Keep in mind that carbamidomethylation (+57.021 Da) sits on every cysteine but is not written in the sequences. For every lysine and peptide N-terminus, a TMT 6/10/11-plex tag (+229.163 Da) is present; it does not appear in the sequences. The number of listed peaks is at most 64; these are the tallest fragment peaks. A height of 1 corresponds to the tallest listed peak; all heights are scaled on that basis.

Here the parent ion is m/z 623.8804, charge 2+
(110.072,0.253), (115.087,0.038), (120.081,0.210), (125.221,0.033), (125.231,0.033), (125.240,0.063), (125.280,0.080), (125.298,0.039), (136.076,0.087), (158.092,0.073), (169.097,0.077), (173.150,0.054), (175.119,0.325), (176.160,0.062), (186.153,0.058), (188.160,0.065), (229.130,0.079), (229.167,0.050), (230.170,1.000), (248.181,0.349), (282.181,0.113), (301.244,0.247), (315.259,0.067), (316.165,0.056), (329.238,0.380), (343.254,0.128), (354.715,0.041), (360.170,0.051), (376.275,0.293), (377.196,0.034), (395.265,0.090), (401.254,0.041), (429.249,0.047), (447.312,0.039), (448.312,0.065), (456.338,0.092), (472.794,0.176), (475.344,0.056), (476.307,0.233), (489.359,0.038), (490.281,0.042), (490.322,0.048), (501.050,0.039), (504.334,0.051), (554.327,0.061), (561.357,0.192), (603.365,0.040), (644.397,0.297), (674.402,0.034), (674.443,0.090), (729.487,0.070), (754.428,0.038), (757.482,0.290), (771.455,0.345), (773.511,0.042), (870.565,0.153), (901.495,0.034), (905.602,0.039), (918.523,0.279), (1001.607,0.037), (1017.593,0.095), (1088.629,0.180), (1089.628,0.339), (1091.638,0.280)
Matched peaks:
y1	175.119
y3	377.196
y4	490.281
y5	603.365
y6	674.402
y7	771.455
y8	918.523
b1	329.238
b2	476.307
b4	644.397
b5	757.482
b6	870.565
b7	1001.607
y1-NH3	158.092
y2-NH3	229.130
y3-NH3	360.170
y7-NH3	754.428
y8-NH3	901.495
a1	301.244
a2	448.312
a5	729.487
internal-PAI	282.181
internal-FPA	316.165
internal-PAIL	395.265
internal-FPAI	429.249
immonium F	120.081
intact tag	230.170
Putative peptide: VFPAILMAR
Match confidence: 99%
Modifications: only the fixed ones
Matched intensity: 55%
Cleavages seen: 8 of 8
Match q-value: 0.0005
Protein match: Guanylate cyclase (LOC115541575, A0A8C5CX23)
Position in protein: 52-60
Organism: Gadus morhua
Precursor neutral mass: 1245.746 Da

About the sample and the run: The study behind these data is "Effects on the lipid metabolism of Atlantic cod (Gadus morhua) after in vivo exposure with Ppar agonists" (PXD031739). The specimen is from Gadus morhua. Sample conditions: material: liver. enzyme=trypsin. Spectra were acquired by HCD fragmentation; the instrument was Q Exactive.